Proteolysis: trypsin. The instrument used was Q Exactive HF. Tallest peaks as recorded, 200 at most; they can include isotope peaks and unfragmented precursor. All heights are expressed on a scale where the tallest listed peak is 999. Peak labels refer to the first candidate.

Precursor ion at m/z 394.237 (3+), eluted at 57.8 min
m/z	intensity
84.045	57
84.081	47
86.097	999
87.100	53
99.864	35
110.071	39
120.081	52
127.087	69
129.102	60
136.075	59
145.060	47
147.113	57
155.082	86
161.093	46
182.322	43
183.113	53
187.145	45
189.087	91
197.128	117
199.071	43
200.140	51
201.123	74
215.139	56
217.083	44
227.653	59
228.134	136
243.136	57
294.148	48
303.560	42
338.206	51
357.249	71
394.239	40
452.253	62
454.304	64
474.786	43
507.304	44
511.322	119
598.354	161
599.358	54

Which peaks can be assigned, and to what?
147.113 y1 +K; 357.249 y3 +PL; 454.304 y4 +P; 227.653 y4^2+; 511.322 y5 +G; 598.354 y6 +S; 243.136 b2 +EI; 129.102 y1-18; 338.206 b3-18; 452.253 b4-18; 215.139 a2; 394.239 prec^3+; 127.087 internal GP-28; 145.060 internal SG; 155.082 internal GP; 183.113 internal IS-18; 200.140 internal LN-28; 201.123 internal IS; 228.134 internal LN; 84.045 Imm-E-18; 84.081 Imm-K-17; 86.097 Imm-L/I; 87.100 Imm-L/I 13C; 599.358 y6 13C

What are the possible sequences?
EILNISGPPLK
Est. probability: 99%

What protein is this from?
Cytosol aminopeptidase (LAP3, P00727), residues 69 to 79.